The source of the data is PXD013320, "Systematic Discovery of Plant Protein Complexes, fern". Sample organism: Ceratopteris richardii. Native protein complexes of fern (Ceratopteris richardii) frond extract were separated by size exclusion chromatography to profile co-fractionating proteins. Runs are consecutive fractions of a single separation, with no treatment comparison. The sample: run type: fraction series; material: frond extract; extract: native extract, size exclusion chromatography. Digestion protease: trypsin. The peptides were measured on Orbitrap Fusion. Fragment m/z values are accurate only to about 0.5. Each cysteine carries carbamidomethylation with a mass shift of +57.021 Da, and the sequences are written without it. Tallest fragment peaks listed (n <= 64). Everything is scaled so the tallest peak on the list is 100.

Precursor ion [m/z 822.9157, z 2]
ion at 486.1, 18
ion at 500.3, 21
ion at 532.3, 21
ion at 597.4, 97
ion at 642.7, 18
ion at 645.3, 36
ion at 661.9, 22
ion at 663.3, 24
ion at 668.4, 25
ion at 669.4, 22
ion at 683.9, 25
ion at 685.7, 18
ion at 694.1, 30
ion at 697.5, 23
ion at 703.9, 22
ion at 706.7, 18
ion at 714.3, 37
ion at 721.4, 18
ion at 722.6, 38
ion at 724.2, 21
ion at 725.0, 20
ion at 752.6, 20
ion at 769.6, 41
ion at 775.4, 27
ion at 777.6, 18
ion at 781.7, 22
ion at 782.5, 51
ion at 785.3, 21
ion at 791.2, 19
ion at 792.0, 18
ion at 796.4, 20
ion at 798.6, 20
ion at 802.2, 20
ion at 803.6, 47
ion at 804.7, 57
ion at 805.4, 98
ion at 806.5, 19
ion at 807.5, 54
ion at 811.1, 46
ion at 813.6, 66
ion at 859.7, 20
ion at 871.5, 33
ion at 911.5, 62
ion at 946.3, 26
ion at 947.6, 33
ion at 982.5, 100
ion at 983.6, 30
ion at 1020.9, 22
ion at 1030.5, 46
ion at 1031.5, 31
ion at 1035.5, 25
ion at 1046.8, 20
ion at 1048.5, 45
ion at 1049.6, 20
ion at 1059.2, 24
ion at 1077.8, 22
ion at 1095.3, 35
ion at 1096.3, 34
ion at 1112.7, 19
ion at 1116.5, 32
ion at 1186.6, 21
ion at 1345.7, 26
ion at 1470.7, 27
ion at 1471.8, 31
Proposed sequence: EGLSYIAENAPDPIR
Assignment confidence: almost certain
Alternatives: -
Molecular formula: C72H113N19O25 | Precursor mass error: +0.8 ppm | Backbone bonds with an ion: 8 of 14
Peak identities: 500.3 (y4), 532.3 (b5-H2O), 597.4 (y5), 645.3 (b6-H2O), 663.3 (b6), 668.4 (y6), 782.5 (y7), 911.5 (y8), 982.5 (y9), 983.6 (y9 isotope), 1048.5 (b10), 1049.6 (b10 isotope), 1345.7 (y12), 1470.7 (b14)